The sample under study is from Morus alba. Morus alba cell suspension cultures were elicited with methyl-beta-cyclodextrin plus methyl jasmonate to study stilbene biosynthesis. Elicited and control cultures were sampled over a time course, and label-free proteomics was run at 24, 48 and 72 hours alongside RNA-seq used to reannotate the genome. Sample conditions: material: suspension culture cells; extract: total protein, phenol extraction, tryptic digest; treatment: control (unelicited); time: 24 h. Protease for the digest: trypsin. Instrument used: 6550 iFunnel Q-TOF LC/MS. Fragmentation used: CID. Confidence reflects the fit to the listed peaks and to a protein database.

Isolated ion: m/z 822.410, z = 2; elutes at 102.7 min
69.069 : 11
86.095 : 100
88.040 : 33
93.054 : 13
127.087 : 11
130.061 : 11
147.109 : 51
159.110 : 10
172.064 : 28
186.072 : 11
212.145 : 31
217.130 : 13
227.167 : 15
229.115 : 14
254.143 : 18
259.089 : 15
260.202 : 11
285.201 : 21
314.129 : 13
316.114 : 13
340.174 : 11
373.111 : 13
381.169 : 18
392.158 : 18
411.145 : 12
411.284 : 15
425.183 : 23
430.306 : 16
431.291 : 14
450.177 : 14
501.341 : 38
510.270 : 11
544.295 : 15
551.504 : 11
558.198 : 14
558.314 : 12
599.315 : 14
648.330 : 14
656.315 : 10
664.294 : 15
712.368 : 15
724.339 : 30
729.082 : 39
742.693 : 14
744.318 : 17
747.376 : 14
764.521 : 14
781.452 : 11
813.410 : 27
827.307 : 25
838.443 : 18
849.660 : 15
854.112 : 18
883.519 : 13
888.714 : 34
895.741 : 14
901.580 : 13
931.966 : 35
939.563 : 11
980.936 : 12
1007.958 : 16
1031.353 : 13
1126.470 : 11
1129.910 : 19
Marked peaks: imm(L/I) = 86.095 | y5 = 501.341 | imm(D) = 88.040 | parent-H2O^2+ = 813.410 | y4 = 430.306 | b8^2+ = 450.177 | y11-H2O^2+ = 599.315 | b5 = 558.198 | b3 = 314.129 | b4-H2O = 411.145
Best candidate: [+27.9949]-LGDDEFGHMLAGILK - 0.35; or none of these - 0.65